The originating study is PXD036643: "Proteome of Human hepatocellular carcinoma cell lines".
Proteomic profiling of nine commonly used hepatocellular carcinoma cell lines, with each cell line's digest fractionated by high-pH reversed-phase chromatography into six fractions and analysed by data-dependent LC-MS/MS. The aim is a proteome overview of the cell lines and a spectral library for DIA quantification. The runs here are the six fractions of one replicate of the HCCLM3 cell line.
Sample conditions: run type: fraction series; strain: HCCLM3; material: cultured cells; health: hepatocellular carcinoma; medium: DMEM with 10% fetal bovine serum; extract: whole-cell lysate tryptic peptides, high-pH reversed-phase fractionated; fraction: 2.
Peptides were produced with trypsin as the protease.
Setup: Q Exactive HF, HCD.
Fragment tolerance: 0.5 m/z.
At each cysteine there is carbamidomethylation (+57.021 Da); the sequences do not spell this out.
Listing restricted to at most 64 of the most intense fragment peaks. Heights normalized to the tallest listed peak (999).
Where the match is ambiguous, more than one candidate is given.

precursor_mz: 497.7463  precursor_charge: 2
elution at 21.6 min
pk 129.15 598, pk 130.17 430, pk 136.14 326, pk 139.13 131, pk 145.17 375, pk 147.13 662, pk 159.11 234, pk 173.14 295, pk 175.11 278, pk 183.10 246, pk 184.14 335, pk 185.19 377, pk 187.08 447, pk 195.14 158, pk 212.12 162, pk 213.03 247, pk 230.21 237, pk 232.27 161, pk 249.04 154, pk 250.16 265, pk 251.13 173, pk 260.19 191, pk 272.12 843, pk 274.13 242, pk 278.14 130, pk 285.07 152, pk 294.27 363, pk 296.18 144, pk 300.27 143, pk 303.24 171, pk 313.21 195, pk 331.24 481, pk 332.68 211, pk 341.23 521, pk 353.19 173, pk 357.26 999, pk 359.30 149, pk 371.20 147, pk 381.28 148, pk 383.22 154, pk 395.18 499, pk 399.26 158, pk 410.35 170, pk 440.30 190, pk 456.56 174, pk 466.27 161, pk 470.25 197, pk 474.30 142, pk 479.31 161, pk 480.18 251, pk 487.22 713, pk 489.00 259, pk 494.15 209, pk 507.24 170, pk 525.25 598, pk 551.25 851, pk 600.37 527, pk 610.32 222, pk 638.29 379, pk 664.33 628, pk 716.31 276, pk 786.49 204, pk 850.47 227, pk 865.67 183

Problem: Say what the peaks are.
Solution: 147.13 y1, 294.27 y2, 395.18 y3, 494.15 y4, 551.25 y5, 664.33 y6, 332.68 y6^2, 850.47 y8, 145.17 b2, 331.24 b4, 600.37 b7, 129.15 y1-H2O, 184.14 b3-H2O, 313.21 b4-H2O, 303.24 a4, 489.00 parent-H2O^2

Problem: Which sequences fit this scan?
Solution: GSGELGVTM[Oxidation]K
Probability: 99%